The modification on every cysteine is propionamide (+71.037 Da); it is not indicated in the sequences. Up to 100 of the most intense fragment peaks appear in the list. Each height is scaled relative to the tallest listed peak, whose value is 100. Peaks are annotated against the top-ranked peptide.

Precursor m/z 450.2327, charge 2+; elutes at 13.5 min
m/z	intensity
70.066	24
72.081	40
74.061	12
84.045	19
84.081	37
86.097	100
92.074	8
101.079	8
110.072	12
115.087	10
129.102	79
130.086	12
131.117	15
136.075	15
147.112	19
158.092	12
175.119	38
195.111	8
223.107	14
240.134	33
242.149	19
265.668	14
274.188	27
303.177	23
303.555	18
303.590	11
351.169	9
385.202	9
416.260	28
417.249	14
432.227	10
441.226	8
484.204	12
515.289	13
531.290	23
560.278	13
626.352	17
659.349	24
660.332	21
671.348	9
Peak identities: 175.119 y1 +R; 303.177 y2 +Q; 416.260 y3 +L; 531.290 y4 +D; 660.332 y5 +E; 240.134 b2 +[-17.0265]-QK; 484.204 b4 +ED; 158.092 y1-17; 223.107 b2-17; 351.169 b3-18; 84.045 a1; 441.226 prec-18^2; 242.149 int LQ; 84.081 immonium K-17; 86.097 immonium L/I
Proposed sequence: [-17.0265]-QKEDLQR (0.99)
Modifications: cyclisation to pyroglutamate on the N-terminus | Measured neutral mass: 898.451 Da

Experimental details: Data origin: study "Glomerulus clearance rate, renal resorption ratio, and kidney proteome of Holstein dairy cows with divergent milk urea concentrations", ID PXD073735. The sample material stems from Bos taurus. The sample: strain: German Holstein; material: kidney cortex and medulla; medium: total mixed ration, 15% crude protein. Protein cleavage by trypsin. For these measurements the instrument was Q Exactive HF.